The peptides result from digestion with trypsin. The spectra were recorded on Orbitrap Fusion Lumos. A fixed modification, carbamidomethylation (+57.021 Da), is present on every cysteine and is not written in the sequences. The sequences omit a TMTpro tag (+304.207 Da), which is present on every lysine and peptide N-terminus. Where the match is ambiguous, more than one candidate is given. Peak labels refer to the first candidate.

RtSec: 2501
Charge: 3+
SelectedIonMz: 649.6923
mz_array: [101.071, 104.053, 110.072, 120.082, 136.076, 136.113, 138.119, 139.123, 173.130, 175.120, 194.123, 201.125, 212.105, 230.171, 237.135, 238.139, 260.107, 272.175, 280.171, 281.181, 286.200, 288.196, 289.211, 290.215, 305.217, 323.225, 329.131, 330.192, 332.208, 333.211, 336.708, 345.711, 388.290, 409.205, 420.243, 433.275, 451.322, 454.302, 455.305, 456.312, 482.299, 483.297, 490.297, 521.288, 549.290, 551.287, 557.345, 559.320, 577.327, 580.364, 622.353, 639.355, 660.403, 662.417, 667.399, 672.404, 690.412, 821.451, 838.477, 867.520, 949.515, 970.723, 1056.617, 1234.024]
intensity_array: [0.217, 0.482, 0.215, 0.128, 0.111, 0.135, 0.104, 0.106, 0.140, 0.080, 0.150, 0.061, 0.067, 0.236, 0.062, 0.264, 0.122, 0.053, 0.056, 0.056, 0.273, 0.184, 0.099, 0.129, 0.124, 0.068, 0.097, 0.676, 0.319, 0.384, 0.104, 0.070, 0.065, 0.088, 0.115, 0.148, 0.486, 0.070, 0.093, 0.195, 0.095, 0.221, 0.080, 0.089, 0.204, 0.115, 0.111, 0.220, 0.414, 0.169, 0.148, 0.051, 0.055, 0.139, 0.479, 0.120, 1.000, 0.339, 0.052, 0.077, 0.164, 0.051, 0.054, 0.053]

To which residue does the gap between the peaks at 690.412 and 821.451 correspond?
A gap of 131.039 fits methionine (M), residue mass 131.040.

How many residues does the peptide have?
12 amino acid residues.

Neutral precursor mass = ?
The m/z less the proton mass (1.00728), all multiplied by 3, is 1946.055 Da.

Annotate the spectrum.
451.32 → y1 +K
580.36 → y2 +E
667.40 → y3 +S
867.52 → y5 +SL
433.28 → b1 +Q
490.30 → b2 +G
577.33 → b3 +S
690.41 → b4 +L
821.45 → b5 +M
949.52 → b6 +Q
559.32 → b3-H2O
672.40 → b4-H2O
662.42 → a4
101.07 → imm Q
104.05 → imm M
305.22 → whole tag

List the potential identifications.
QGSLMQMSLSEK (99%)

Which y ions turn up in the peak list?
y1, y2, y3 and y5.

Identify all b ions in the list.
b1, b2, b3, b4, b5 and b6.